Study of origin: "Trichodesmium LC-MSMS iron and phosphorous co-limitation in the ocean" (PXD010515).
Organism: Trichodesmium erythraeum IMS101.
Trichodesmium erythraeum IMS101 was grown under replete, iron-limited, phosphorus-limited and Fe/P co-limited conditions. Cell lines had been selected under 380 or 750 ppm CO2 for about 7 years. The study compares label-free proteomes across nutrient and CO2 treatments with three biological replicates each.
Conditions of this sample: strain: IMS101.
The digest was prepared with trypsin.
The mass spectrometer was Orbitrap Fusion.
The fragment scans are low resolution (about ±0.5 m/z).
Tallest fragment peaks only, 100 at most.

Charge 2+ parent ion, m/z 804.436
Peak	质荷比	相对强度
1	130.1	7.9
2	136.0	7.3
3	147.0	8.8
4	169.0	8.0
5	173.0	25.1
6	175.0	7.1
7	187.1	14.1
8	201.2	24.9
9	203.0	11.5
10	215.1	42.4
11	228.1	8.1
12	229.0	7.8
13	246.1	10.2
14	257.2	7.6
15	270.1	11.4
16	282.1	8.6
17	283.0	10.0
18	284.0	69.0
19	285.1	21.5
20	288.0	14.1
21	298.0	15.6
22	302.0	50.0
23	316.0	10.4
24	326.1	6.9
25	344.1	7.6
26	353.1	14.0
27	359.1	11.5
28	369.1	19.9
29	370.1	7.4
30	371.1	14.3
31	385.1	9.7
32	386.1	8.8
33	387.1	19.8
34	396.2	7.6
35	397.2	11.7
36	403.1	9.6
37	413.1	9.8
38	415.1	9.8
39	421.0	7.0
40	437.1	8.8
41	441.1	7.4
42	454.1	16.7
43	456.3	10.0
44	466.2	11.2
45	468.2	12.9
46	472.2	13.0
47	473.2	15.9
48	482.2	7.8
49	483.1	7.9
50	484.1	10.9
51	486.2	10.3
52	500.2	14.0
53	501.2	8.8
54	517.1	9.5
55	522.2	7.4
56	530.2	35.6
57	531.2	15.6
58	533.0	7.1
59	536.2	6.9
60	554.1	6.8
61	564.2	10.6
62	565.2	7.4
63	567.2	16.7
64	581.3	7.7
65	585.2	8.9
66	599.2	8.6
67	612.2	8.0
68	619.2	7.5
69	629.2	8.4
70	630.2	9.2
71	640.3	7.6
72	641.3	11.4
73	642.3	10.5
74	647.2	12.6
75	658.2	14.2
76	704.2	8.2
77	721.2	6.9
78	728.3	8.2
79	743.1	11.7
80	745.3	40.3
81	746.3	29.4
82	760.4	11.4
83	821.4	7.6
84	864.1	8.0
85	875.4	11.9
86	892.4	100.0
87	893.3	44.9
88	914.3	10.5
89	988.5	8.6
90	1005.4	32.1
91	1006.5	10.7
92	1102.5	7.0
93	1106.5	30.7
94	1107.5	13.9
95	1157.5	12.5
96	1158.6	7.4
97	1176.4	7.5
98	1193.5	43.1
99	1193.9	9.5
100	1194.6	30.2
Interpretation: VDSLSTIFSQGNLVK, probability 0.99
Modifications: none
Molecular formula: C71H118N18O24
Bonds covered: 13 of 14
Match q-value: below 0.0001
Measured neutral mass: 1606.857 Da
Assignments: 892.4 is y8; 284.0 is b3-H2O; 302.0 is b3; 893.3 is y8 iso1; 1193.5 is y11; 215.1 is b2; 745.3 is y7; 530.2 is y5; 1005.4 is y9; 1106.5 is y10; 387.1 is a4; 473.2 is y4; 531.2 is y5 iso1; 658.2 is y6; 187.1 is a2; 1107.5 is y10 iso1; 875.4 is y8-NH3; 397.2 is b4-H2O; 359.1 is y3; 641.3 is y6-NH3; 484.1 is b5-H2O; 1006.5 is y9 iso1; 246.1 is y2; 415.1 is b4; 585.2 is b6-H2O; 147.0 is y1; 988.5 is y9-NH3; 728.3 is y7-NH3; 228.1 is y2-H2O; 640.3 is y6-H2O; 1176.4 is y11-NH3